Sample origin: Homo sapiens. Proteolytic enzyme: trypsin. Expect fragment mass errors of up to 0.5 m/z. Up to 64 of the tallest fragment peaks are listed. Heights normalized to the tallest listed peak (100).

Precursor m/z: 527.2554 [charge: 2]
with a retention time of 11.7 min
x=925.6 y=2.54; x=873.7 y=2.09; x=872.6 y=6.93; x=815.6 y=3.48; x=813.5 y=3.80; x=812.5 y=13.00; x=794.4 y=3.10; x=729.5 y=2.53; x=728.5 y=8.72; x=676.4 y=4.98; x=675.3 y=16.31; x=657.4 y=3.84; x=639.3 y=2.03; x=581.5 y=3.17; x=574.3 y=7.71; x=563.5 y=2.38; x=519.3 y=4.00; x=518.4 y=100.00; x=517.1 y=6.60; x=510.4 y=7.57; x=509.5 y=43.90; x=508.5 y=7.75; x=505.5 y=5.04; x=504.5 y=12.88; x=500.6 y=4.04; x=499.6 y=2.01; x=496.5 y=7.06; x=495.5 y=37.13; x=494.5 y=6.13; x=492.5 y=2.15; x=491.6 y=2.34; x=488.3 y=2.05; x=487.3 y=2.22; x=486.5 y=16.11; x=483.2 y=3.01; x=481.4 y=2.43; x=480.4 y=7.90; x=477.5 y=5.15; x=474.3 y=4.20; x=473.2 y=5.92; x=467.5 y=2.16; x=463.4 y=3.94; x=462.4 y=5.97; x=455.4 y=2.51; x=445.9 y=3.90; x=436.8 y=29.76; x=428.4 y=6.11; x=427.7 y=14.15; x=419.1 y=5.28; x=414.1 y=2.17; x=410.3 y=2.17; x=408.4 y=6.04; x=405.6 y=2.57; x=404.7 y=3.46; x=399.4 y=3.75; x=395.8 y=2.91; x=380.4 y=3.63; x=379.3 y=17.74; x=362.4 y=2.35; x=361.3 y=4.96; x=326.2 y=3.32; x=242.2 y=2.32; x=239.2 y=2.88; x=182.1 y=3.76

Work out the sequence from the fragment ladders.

The neutral mass of the precursor (m/z 527.2554, 2+) is 1052.496 Da.

y ladder (C-terminus first), start = water + proton (19.018):
y1 182.1: +163.1 = Y
y2 239.2: +57.1 = G
y3 326.2: +87.0 = S
y4 473.2: +147.0 = possibly F, or M(+15.99)
y5 574.3: +101.1 = T
y6 675.3: +101.0 = T
y7 812.5: +137.2 = H
MH+ - last y ion: 241.0 = a gap that could be K/Q + L/I

b ions: N-terminus first, starting mass one proton (1.007):
b2 242.2: +241.2 = a gap that could be K/Q + L/I
b3 379.3: +137.1 = H
b4 480.4: +101.1 = T
b5 581.5: +101.1 = T
b6 728.5: +147.0 = possibly F, or M(+15.99)
b7 815.6: +87.1 = S
b8 872.6: +57.0 = G
The whole peptide (MH+ - H2O) lies 162.9 above the last b ion, matching Y

From these steps alone: [gap 241.2]HTT[gap 147.0]SGY.

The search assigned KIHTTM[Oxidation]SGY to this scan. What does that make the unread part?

The gap of 241.2 is KI, calculated 241.179.
The gap of 147.0 is M[Oxidation], calculated 147.035.
Its calculated mass is 1052.496 Da, and the precursor gives 1052.496.

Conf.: 0.99
Annotation:
  182.1 y(1)
  239.2 y(2)
  242.2 b(2)
  326.2 y(3)
  361.3 b(3)-H2O
  379.3 b(3)
  380.4 b(3) iso1
  436.8 b(8)++
  462.4 b(4)-H2O
  473.2 y(4)
  480.4 b(4)
  481.4 b(4) iso1
  518.4 parent-H2O++
  563.5 b(5)-H2O
  574.3 y(5)
  581.5 b(5)
  657.4 y(6)-H2O
  675.3 y(6)
  676.4 y(6) iso1
  728.5 b(6)
  729.5 b(6) iso1
  794.4 y(7)-H2O
  812.5 y(7)
  813.5 y(7) iso1
  815.6 b(7)
  872.6 b(8)
  873.7 b(8) iso1